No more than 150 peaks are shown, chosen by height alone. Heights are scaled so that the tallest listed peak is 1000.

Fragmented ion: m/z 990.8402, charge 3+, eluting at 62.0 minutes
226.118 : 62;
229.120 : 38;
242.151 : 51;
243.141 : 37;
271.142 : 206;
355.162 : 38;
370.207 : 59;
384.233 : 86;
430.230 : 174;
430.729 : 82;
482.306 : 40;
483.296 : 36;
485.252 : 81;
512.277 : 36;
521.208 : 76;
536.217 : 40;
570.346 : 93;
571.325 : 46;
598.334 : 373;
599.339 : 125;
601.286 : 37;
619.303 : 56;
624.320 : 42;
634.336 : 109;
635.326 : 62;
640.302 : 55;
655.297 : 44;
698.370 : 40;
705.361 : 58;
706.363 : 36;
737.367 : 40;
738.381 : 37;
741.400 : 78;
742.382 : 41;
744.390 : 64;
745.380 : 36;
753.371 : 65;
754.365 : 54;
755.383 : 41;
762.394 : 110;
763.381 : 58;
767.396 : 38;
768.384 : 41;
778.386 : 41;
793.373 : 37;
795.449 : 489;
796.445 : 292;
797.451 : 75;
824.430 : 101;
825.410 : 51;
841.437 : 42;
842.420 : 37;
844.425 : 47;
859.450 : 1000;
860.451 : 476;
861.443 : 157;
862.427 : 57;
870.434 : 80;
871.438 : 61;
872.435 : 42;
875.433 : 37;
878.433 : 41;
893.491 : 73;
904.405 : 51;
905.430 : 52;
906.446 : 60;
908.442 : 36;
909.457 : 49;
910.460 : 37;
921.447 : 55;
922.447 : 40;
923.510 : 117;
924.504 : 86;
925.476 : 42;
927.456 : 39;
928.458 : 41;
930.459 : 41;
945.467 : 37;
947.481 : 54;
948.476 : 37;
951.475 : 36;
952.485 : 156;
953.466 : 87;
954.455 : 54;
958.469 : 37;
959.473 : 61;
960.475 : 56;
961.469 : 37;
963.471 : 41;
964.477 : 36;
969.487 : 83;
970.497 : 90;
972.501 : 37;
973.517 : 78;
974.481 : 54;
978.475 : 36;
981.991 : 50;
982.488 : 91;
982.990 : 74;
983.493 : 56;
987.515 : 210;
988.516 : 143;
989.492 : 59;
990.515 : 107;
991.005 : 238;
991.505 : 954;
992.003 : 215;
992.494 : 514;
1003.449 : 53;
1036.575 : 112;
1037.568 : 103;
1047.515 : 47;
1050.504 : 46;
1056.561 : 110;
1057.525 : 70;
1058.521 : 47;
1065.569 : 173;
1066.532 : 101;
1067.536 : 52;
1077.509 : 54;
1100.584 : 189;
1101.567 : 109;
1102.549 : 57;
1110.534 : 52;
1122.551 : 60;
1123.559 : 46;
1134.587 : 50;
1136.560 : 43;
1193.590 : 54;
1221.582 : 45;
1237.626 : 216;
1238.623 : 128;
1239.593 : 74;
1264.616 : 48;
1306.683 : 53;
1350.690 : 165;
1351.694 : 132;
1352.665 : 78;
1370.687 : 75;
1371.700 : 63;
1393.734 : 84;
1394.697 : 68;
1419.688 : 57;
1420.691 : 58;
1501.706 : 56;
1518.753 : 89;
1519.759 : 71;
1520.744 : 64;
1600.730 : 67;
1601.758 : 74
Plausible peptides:
#1 DVNLRPEQLGDIC(+47.98)VGNVLQPGAGAIM(+15.99)AR (confidence 35%)
Assignments:
226.118: QP internal
229.120: DI internal
242.151: QL internal
271.142: VGN internal
355.162: PEQ internal
370.207: VGNV internal
430.230: y9(2+)
430.729: y9(2+) isotope
598.334: b5
599.339: b5 isotope
619.303: b11(2+)
634.336: y6
705.361: y7
706.363: y7 isotope
745.380: y8-NH3
762.394: y8
795.449: y9-CH4SO
796.445: y9-CH4SO isotope
797.451: y9-CH4SO 2nd isotope
824.430: b7
842.420: y9-NH3
859.450: y9
860.451: y9 isotope
923.510: y10-CH4SO
927.456: b17-NH3(2+)
952.485: b8
953.466: y19(2+)
970.497: y10-NH3
987.515: y10
988.516: y10 isotope
992.494: b18(2+)
1047.515: b19-H2O(2+)
1065.569: b9
1100.584: y11
1237.626: b11
1238.623: b11 isotope
1350.690: b12
1351.694: b12 isotope
1501.706: b13

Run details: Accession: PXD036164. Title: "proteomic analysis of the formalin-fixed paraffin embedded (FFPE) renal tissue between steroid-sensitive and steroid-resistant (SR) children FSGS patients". The sample was prepared from Homo sapiens. Experimental condition: material: kidney biopsy, formalin-fixed paraffin-embedded; clinical group: focal segmental glomerulosclerosis (children). Proteolytic enzyme: trypsin. Acquired on Q Exactive HF with HCD.